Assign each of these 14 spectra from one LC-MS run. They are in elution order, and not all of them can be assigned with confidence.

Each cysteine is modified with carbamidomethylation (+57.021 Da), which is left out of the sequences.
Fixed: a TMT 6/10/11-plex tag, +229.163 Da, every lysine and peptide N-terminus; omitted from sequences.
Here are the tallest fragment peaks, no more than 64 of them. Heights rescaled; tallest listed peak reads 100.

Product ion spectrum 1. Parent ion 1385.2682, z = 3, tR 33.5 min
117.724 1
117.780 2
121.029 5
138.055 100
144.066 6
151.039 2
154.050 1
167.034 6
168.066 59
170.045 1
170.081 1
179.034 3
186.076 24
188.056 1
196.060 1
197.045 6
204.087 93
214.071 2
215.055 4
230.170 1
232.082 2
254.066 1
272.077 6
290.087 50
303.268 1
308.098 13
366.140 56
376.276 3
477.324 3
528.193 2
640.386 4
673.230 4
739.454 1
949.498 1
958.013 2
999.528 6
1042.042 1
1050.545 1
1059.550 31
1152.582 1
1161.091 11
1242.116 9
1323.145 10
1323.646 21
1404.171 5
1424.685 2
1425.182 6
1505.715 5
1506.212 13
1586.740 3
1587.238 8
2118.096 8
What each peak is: none made
Peptide: none found
Measured neutral mass: 4152.783 Da

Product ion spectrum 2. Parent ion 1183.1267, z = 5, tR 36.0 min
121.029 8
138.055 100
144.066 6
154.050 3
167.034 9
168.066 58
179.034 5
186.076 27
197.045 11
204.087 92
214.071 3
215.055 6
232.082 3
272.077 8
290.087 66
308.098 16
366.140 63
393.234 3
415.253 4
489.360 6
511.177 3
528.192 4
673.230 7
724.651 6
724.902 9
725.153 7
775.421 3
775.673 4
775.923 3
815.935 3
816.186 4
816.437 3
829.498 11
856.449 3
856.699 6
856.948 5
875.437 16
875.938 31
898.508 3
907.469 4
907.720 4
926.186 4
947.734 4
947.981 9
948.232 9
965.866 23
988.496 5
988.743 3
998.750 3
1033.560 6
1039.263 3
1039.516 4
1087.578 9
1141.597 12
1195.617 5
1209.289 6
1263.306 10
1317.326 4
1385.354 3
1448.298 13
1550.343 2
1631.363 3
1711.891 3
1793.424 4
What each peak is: none made
Peptide: unknown
Measured neutral mass: 5910.597 Da

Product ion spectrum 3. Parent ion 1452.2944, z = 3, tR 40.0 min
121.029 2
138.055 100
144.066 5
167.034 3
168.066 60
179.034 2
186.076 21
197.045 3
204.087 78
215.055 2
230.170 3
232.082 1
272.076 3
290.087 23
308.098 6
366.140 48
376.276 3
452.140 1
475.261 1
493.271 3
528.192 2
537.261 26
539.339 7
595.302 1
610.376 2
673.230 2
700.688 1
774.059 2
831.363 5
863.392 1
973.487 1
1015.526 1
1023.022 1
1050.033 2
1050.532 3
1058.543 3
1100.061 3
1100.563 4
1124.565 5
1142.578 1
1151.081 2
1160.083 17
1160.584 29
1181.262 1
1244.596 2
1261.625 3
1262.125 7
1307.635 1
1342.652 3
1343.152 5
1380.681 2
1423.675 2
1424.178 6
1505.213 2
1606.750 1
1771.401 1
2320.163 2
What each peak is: 376.276 is y1 +K | 539.339 is y2 +Y | 973.487 is y6 | 1307.635 is y9-H2O | 1142.578 is b8-NH3 | 138.055 is oxonium HexNAc fragment | 144.066 is oxonium HexNAc fragment | 168.066 is oxonium HexNAc-2H2O | 186.076 is oxonium HexNAc-H2O | 204.087 is oxonium HexNAc | 366.140 is oxonium HexHexNAc | 528.192 is oxonium Hex2HexNAc | 1023.022 is Y0++ | 1124.565 is Y1++ | 230.170 is tag ion
Peptide: LTEFTHNSTMDYK carrying about 2310 Da of N-glycan of unsettled composition
P(correct): 90%
Measured neutral mass: 4353.861 Da

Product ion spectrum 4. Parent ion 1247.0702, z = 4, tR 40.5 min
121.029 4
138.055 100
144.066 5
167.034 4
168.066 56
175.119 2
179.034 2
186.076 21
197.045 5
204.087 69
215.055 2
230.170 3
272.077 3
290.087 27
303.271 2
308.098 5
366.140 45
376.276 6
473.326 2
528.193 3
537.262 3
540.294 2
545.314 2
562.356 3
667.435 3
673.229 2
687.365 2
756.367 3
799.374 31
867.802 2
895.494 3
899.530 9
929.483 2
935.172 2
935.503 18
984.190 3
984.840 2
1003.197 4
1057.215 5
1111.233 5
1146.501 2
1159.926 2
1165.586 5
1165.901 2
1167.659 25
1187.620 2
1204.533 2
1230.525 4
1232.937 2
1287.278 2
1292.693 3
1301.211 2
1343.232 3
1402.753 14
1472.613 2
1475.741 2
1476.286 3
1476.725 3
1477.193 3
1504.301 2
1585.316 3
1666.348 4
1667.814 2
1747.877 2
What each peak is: none made
Peptide: unidentified
Measured neutral mass: 4984.252 Da

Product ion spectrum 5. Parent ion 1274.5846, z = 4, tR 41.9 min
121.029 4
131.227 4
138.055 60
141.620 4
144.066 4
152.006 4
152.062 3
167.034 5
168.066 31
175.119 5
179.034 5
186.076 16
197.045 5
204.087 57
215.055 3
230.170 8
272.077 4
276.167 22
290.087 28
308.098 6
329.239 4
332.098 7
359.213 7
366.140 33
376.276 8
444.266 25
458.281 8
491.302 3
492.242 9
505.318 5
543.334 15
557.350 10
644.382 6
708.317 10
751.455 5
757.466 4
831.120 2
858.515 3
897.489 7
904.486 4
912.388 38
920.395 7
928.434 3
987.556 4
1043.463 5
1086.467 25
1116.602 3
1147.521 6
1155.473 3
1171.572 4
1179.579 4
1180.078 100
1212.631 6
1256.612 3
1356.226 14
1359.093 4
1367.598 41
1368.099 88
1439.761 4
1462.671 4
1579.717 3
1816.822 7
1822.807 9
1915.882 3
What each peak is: none made
Peptide: unidentified
Measured neutral mass: 5094.309 Da

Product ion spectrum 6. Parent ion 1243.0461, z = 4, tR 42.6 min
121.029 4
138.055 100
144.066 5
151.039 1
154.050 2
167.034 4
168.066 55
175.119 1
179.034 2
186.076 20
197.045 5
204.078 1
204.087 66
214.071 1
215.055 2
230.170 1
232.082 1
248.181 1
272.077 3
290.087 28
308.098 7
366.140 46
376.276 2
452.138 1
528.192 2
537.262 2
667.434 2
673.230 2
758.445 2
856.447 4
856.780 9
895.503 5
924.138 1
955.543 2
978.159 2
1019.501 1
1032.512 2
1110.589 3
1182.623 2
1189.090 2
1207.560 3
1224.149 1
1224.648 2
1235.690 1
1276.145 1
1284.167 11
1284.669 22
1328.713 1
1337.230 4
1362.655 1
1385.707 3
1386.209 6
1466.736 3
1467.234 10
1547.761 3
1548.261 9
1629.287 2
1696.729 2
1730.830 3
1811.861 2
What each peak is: none made
Peptide: not identified
Measured neutral mass: 4968.155 Da

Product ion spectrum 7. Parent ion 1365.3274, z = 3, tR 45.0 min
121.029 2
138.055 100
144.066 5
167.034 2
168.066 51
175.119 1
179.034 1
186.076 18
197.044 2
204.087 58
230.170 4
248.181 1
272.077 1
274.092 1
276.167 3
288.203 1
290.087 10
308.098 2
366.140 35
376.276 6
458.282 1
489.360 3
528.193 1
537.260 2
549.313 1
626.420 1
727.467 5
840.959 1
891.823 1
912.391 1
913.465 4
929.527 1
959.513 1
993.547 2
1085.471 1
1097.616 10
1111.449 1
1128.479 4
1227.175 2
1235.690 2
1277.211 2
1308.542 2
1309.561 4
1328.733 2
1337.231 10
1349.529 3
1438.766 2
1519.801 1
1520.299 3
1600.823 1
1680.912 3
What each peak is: 376.276 is y1 +K | 489.360 is y2 +L | 626.420 is y3 +H | 727.467 is y4 +T | 929.527 is y6 +SD | 1097.616 is y8 +PA | 549.313 is y8++ | 1680.912 is y14 | 840.959 is y14++ | 138.055 is oxonium HexNAc fragment | 144.066 is oxonium HexNAc fragment | 168.066 is oxonium HexNAc-2H2O | 186.076 is oxonium HexNAc-H2O | 204.087 is oxonium HexNAc | 366.140 is oxonium HexHexNAc | 528.193 is oxonium Hex2HexNAc | 891.823 is Y1+++ | 959.513 is Y2+++ | 1235.690 is Y0++ | 1337.231 is Y1++ | 1438.766 is Y2++ | 1519.801 is Y3++ | 1600.823 is Y4++ | 230.170 is tag ion | 1520.299 is Y3++ isotope
Peptide: VNLSFPSAQSLPASDTHLK carrying about 1623 Da of N-glycan of unsettled composition, taking the precursor as the M+1 isotope peak
P(correct): 90%
Measured neutral mass: 4092.960 Da

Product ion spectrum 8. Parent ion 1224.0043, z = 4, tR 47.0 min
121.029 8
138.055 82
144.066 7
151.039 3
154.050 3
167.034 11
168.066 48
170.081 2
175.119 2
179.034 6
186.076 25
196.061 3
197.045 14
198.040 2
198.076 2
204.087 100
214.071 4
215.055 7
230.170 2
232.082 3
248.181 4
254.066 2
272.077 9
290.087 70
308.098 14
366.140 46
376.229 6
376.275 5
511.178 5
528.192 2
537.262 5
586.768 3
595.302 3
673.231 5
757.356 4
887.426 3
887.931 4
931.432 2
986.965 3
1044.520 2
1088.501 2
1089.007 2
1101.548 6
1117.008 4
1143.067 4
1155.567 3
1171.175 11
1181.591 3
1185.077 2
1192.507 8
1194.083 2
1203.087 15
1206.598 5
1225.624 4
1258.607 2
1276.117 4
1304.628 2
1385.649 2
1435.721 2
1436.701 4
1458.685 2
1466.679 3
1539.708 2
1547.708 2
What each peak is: 175.119 is y1 +R | 931.432 is y7 | 1044.520 is y8 +L | 1181.591 is y9 +H | 138.055 is oxonium HexNAc fragment | 144.066 is oxonium HexNAc fragment | 168.066 is oxonium HexNAc-2H2O | 186.076 is oxonium HexNAc-H2O | 204.087 is oxonium HexNAc | 290.087 is oxonium NeuGc-H2O | 308.098 is oxonium NeuGc | 366.140 is oxonium HexHexNAc | 528.192 is oxonium Hex2HexNAc | 1101.548 is Y0++ | 1203.087 is Y1++ | 1276.117 is Y1+Fuc++ | 1304.628 is Y2++ | 1385.649 is Y3++ | 1466.679 is Y4++ | 1547.708 is Y5++ | 230.170 is tag ion
Peptide: N[Glycan:HexNAc4Hex5Fuc1NeuGc3]NSESFLHLYMYEVAR at M+1
P(correct): 90%
Calculated monoisotopic mass: 4890.9883 Da
Cleavages seen: 4 of 15
Measured neutral mass: 4891.988 Da (M+1 peak)

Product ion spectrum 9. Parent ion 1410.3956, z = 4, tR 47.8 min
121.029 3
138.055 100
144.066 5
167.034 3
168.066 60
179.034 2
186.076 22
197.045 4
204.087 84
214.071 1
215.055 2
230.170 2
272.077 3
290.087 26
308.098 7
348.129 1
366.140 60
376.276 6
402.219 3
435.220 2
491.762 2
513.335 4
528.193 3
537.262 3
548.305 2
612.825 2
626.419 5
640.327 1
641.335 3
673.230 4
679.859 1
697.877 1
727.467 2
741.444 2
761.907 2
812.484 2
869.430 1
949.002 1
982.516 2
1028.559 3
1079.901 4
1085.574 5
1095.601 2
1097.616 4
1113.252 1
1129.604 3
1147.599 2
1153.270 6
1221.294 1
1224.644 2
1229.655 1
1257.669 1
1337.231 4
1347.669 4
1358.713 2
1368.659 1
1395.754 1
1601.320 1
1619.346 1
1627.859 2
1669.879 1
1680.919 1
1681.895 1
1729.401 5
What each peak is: 376.276 is y1 +K | 513.335 is y2 +H | 626.419 is y3 +I | 741.444 is y4 +D | 812.484 is y5 +A | 1028.559 is y7 +SE | 1129.604 is y8 +T | 1257.669 is y9 +Q | 1358.713 is y10 +T | 679.859 is y10++ | 402.219 is b2 +GD | 640.327 is b4 +TH | 869.430 is b6 +TQ | 435.220 is b6++ | 982.516 is b7 +I | 491.762 is b7++ | 1095.601 is b8 +L | 548.305 is b8++ | 1224.644 is b9 +E | 612.825 is b9++ | 641.335 is b10++ +G | 697.877 is b11++ +L | 761.907 is b12++ +Q | 1669.879 is b13 +F | 949.002 is b15++ +NL | 138.055 is oxonium HexNAc fragment | 144.066 is oxonium HexNAc fragment | 168.066 is oxonium HexNAc-2H2O | 186.076 is oxonium HexNAc-H2O | 204.087 is oxonium HexNAc | 366.140 is oxonium HexHexNAc | 528.193 is oxonium Hex2HexNAc | 1085.574 is Y0+++ | 1153.270 is Y1+++ | 1627.859 is Y0++ | 1729.401 is Y1++ | 230.170 is tag ion
Peptide: GDTHTQILEGLQFNLTQTSEADIHK with an N-glycan of about 2384 Da, composition not settled
P(correct): 90%
Measured neutral mass: 5637.553 Da

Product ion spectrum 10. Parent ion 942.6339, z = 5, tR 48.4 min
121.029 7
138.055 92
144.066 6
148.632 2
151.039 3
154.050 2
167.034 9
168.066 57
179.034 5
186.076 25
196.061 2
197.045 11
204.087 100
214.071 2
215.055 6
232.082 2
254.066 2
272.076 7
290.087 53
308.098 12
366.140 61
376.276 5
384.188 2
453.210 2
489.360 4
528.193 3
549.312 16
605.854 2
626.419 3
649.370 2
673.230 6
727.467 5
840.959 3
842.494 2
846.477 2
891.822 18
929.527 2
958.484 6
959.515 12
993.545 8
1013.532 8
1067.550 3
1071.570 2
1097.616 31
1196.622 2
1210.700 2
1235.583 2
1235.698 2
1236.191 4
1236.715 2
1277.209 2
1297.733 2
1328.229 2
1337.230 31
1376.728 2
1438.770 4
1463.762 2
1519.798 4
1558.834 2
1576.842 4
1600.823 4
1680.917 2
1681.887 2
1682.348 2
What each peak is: 376.276 is y1 +K | 489.360 is y2 +L | 626.419 is y3 +H | 727.467 is y4 +T | 842.494 is y5 +D | 929.527 is y6 +S | 1097.616 is y8 +PA | 549.312 is y8++ | 1210.700 is y9 +L | 605.854 is y9++ | 1297.733 is y10 +S | 649.370 is y10++ | 1680.917 is y14 | 840.959 is y14++ | 1071.570 is y18++ | 138.055 is oxonium HexNAc fragment | 144.066 is oxonium HexNAc fragment | 168.066 is oxonium HexNAc-2H2O | 186.076 is oxonium HexNAc-H2O | 204.087 is oxonium HexNAc | 290.087 is oxonium NeuGc-H2O | 308.098 is oxonium NeuGc | 366.140 is oxonium HexHexNAc | 528.193 is oxonium Hex2HexNAc | 891.822 is Y1+++ | 959.515 is Y2+++ | 1013.532 is Y3+++ | 1067.550 is Y4+++ | 1235.698 is Y0++ | 1337.230 is Y1++ | 1438.770 is Y2++ | 1519.798 is Y3++ | 1600.823 is Y4++ | 384.188 is internal-PSAQ | 1236.191 is Y0++ isotope
Peptide: VN[Glycan:HexNAc4Hex5NeuGc2]LSFPSAQSLPASDTHLK at M+2
P(correct): 90%
Calculated monoisotopic mass: 4706.1256 Da
Cleavages seen: 11 of 18
Measured neutral mass: 4708.133 Da (M+2 peak)

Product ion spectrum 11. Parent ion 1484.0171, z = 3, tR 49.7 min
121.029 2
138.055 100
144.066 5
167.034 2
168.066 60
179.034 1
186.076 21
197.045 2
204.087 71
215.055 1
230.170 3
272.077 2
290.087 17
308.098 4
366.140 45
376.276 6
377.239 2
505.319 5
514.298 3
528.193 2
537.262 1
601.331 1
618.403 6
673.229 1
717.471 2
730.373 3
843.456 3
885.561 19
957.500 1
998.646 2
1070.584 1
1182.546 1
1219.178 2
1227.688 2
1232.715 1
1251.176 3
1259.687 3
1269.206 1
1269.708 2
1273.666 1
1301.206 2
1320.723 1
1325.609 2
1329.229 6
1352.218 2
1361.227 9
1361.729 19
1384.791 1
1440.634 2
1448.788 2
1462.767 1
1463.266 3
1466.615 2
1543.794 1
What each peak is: none made
Peptide: unidentified
Measured neutral mass: 4449.029 Da

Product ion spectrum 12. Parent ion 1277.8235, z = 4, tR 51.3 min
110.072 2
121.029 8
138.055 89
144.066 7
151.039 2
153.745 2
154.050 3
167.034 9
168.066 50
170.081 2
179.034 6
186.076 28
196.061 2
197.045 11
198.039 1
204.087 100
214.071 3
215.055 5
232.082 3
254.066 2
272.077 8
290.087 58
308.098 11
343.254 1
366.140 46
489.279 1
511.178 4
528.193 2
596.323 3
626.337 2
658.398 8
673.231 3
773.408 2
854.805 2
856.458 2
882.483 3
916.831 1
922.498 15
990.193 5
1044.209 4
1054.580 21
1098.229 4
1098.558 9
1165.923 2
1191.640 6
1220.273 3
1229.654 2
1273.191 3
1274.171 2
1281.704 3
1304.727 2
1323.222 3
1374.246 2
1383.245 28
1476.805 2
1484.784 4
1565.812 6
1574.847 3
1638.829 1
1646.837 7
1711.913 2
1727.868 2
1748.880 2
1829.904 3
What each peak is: none made
Peptide: none found
Measured neutral mass: 5107.265 Da

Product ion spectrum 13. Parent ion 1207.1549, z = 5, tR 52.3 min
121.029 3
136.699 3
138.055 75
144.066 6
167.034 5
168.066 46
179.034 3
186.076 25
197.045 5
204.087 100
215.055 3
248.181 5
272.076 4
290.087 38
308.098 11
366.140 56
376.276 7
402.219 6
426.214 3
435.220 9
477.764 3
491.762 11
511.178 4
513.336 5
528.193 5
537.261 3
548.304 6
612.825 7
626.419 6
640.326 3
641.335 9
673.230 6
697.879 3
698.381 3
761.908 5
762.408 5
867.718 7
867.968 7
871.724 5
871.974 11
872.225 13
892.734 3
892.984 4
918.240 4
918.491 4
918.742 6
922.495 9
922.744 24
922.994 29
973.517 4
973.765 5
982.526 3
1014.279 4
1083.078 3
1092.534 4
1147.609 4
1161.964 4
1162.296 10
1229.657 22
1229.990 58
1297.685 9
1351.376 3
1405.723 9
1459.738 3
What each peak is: none made
Peptide: none found
Measured neutral mass: 6030.738 Da

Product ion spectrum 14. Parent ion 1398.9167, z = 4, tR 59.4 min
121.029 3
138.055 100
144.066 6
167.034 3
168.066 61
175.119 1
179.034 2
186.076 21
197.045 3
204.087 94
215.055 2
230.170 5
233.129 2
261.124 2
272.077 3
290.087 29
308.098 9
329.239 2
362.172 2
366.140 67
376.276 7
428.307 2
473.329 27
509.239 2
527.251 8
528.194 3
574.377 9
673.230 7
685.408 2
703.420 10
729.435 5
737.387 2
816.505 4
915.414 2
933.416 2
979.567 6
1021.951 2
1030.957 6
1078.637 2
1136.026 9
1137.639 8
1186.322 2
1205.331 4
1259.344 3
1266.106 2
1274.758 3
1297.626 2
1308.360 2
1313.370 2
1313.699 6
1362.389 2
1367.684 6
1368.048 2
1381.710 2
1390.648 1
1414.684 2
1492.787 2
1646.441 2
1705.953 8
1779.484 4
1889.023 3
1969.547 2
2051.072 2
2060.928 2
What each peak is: 376.276 is y1 +K | 473.329 is y2 +P | 574.377 is y3 +T | 703.420 is y4 +E | 816.505 is y5 +I | 979.567 is y6 +Y | 1078.637 is y7 +V | 1274.758 is y9 +PV | 329.239 is b1 +V | 428.307 is b2 +V | 729.435 is b5 +SVD | 685.408 is y4-H2O | 138.055 is oxonium HexNAc fragment | 144.066 is oxonium HexNAc fragment | 168.066 is oxonium HexNAc-2H2O | 186.076 is oxonium HexNAc-H2O | 204.087 is oxonium HexNAc | 290.087 is oxonium NeuGc-H2O | 308.098 is oxonium NeuGc | 366.140 is oxonium HexHexNAc | 528.194 is oxonium Hex2HexNAc | 1137.639 is Y1+++ | 1186.322 is Y1+Fuc+++ | 1205.331 is Y2+++ | 1259.344 is Y3+++ | 1313.370 is Y4+++ | 1705.953 is Y1++ | 1969.547 is Y4++ | 230.170 is tag ion | 1313.699 is Y4+++ isotope
Peptide: VVSVDISFRPLN[Glycan:HexNAc4Hex5Fuc1NeuGc2]ETFPVVYIETPK at M+2
P(correct): 90%
Calculated monoisotopic mass: 5589.6199 Da
Cleavages seen: 11 of 23
Measured neutral mass: 5591.638 Da (M+2 peak)

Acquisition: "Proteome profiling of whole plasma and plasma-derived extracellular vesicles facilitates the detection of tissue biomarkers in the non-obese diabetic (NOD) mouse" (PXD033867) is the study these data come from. The specimen is from Mus musculus. Experimental condition: strain: NOD; fraction: HiRIEF fraction 01. Peptides were produced with trypsin as the protease. These are HCD spectra acquired on Q Exactive HF.